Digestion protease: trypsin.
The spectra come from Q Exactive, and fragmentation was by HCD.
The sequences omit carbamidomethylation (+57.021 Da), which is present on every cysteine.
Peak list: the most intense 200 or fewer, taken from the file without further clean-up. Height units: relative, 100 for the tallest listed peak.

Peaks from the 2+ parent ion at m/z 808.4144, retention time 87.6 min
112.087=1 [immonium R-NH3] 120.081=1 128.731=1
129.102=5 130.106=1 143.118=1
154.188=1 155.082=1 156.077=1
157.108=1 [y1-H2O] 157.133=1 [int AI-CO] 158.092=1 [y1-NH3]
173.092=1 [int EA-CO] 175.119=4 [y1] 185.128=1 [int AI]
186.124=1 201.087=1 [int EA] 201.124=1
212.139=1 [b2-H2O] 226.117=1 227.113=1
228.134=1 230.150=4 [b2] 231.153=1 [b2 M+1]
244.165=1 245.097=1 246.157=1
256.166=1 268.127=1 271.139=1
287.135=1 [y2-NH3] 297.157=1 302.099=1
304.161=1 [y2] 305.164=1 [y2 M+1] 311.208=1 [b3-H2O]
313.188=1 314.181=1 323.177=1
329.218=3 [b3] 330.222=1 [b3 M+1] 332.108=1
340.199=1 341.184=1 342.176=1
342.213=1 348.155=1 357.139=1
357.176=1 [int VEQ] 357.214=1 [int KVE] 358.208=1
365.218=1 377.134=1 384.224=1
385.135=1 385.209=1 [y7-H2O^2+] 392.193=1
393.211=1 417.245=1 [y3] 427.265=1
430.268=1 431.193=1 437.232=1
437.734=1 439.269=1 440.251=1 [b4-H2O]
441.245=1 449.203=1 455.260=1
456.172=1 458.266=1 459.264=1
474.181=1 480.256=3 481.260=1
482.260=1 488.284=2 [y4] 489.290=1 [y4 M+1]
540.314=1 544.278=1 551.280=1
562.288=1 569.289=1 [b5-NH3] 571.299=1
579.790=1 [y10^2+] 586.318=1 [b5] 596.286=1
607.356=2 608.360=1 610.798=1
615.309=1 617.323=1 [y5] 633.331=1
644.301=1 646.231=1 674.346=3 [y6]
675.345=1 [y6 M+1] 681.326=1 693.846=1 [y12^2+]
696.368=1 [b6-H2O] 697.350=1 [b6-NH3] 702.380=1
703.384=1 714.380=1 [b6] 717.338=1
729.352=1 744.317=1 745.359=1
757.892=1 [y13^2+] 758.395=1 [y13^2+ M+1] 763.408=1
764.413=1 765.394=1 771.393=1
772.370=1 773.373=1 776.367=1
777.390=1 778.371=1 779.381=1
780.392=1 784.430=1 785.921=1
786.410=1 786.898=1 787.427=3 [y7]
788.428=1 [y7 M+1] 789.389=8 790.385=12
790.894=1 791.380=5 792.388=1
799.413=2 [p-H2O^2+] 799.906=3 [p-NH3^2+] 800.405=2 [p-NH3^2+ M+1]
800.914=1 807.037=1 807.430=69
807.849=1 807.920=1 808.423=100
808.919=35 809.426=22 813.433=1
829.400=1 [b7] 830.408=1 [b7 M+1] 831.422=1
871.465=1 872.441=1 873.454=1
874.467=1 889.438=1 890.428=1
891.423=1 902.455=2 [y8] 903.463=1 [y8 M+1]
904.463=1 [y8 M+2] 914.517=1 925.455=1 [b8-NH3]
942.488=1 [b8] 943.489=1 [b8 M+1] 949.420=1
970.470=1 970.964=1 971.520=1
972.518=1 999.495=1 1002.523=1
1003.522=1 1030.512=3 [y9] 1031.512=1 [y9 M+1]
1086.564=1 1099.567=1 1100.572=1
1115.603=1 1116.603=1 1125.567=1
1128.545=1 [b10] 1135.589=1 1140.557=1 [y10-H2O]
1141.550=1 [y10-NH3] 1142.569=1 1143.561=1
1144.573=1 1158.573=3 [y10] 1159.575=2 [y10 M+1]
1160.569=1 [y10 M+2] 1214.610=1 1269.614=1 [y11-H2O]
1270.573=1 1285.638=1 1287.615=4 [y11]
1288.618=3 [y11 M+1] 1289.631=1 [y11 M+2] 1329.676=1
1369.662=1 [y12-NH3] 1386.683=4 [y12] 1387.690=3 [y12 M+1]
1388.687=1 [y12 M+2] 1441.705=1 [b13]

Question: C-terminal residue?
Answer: It is arginine (R).

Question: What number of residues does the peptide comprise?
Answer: Number of residues: 14.

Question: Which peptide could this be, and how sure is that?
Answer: {"TKVEQQDLGEAIER": "almost certain"}